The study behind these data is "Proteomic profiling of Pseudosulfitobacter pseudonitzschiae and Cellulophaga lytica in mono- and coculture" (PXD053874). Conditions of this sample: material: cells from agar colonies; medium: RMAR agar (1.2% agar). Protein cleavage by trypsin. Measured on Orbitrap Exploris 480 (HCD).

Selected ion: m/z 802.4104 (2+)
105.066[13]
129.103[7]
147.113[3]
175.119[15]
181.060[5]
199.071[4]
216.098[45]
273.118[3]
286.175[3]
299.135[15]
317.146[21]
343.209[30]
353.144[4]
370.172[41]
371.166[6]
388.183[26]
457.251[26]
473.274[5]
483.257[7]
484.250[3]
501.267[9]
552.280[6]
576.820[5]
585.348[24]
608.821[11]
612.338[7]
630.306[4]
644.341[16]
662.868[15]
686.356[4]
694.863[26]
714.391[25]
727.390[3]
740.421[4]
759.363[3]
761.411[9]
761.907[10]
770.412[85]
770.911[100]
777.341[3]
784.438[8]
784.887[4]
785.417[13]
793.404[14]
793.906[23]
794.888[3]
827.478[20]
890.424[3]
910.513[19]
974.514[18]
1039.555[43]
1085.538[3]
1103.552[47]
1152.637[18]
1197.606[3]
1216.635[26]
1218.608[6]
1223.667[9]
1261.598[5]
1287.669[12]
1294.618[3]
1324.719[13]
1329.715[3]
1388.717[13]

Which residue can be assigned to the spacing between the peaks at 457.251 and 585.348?
The difference is 128.097, which corresponds to lysine (K), residue mass 128.095.

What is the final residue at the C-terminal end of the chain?
R = arginine.

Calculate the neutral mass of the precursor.
The value is 1602.806 Da, the product of (m/z − 1.00728) and 2.

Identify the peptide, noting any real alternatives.
#1 SQTAIEM(ox)LEKNPAR | 0.99

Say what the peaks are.
175.119 = y1 | 199.071 = b2-17 | 216.098 = b2 | 286.175 = int. TAI | 299.135 = b3-18 | 317.146 = b3 | 343.209 = y3 | 370.172 = b4-18 | 388.183 = b4 | 457.251 = y4 | 473.274 = a5 | 483.257 = b5-18 | 501.267 = b5 | 552.280 = y9^2+ | 576.820 = y10-64^2+ | 585.348 = y5 | 608.821 = y10^2+ | 612.338 = y11-64^2+ | 630.306 = b6 | 644.341 = y11^2+ | 662.868 = y12-64^2+ | 686.356 = y12-17^2+ | 694.863 = y12^2+ | 714.391 = y6 | 770.412 = p-64^2+ | 770.911 = p-64^2+ isotope | 777.341 = b7 | 793.404 = p-18^2+ | 793.906 = p-18^2+ isotope | 827.478 = y7 | 890.424 = b8 | 910.513 = y8-64 | 974.514 = y8 | 1039.555 = y9-64 | 1085.538 = y9-18 | 1103.552 = y9 | 1152.637 = y10-64 | 1197.606 = b11-64 | 1216.635 = y10 | 1223.667 = y11-64 | 1261.598 = b11 | 1287.669 = y11 | 1324.719 = y12-64 | 1388.717 = y12

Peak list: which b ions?
b2, b3, b4, b5, b6, b7, b8 and b11.